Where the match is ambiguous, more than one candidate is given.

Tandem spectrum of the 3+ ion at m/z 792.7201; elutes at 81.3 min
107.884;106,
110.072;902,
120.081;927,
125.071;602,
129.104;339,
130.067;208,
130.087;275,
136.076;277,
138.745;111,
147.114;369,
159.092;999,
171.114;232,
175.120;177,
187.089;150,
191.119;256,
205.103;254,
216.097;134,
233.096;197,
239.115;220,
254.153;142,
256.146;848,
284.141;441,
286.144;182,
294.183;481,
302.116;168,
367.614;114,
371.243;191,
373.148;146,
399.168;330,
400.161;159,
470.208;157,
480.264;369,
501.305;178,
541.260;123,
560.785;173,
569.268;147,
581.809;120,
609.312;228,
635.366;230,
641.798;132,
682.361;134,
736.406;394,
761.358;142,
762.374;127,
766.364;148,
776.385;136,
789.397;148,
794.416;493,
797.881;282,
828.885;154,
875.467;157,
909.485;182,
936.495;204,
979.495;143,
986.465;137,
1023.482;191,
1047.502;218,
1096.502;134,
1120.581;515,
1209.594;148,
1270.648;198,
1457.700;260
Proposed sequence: PWDAVLTHTFNDEQIEWFK
Confidence: almost certain
Molecular formula: C112H154N26O32; Monoisotopic mass: 2375.1222 Da; Explained intensity: 47%; Backbone bonds with an ion: 9 of 18; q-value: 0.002; Organism: Saccharomyces cerevisiae; Measured neutral mass: 2375.138 Da; Stretches of unproven order: P1-W2, V5-L6, T7-D12, E13-I15
Assigned peaks: 110.072 = imm. H; 120.081 = imm. F; 129.104 = y1-18; 130.087 = y1-17; 147.114 = y1; 159.092 = imm. W; 171.114 = internal AV; 239.115 = internal TH; 256.146 = a2; 284.141 = b2; 286.144 = internal DAV; 294.183 = y2; 302.116 = internal WD; 399.168 = b3; 470.208 = b4; 480.264 = y3; 609.312 = y4; 682.361 = b6; 979.495 = y7

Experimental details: Source organism: Saccharomyces cerevisiae. The study screens AMPylated (and phosphorylated) proteins in yeast mitochondria from wild-type cells and cells lacking the SelO-family AMPylase Fmp40. Percoll-purified mitochondria from both strains were analysed label-free, alongside Trx3-myc pull-downs from both backgrounds. A role for Atp16 serine 29 modification in ATP synthase coupling was then tested with point mutants. Recorded for this sample: material: mitochondria; genotype: wild type; method: Orbitrap Exploris 480, DDA positive mode. The digesting enzyme was trypsin. The data were collected using HCD fragmentation.